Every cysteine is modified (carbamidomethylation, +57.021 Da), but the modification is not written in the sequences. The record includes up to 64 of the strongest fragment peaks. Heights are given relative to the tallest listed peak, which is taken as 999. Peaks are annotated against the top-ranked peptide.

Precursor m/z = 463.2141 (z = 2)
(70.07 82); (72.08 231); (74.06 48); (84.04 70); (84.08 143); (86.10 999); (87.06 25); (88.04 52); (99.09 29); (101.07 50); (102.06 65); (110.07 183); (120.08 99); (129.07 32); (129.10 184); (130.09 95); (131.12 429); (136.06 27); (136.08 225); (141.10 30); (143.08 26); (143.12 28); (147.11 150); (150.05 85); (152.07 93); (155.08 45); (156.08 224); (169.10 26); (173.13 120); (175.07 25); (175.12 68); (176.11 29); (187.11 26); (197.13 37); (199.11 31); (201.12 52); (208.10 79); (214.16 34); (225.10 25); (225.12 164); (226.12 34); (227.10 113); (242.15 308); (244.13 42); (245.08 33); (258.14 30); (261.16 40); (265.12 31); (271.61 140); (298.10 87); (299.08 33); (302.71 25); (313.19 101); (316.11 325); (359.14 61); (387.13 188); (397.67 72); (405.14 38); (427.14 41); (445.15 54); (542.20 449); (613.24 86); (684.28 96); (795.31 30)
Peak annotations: 156.08 [y1] | 316.11 [y2] | 445.15 [y3] | 542.20 [y4] | 271.61 [y4(2+)] | 613.24 [y5] | 684.28 [y6] | 242.15 [b2] | 313.19 [b3] | 298.10 [y2-H2O] | 427.14 [y3-H2O] | 795.31 [y7-NH3] | 397.67 [y7-H2O(2+)] | 225.12 [b2-NH3] | 214.16 [a2] | 141.10 [AP-CO internal] | 143.08 [AA internal] | 169.10 [AP internal] | 199.11 [PE-CO internal] | 227.10 [PE internal] | 387.13 [PEC internal] | 70.07 [imm P] | 84.04 [imm E-H2O] | 86.10 [imm L/I] | 101.07 [imm Q] | 102.06 [imm E] | 110.07 [imm H]
First choice: LQAAPECH, near certain, 99%
PTMs: only the fixed ones
Monoisotopic mass: 924.4124 Da
Precursor error: +1.4 ppm
Bonds covered: 6 of 7
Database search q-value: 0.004
Neutral mass: 924.414 Da
Peptide ends: one end was not made by the enzyme
Order not shown by the fragments: L1-Q2

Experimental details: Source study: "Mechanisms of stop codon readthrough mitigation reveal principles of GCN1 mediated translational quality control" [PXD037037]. Organisms in this study: Caenorhabditis elegans and Homo sapiens. The protein sample was treated with trypsin for digestion. Fragment spectra were generated by HCD and measured on Q Exactive HF.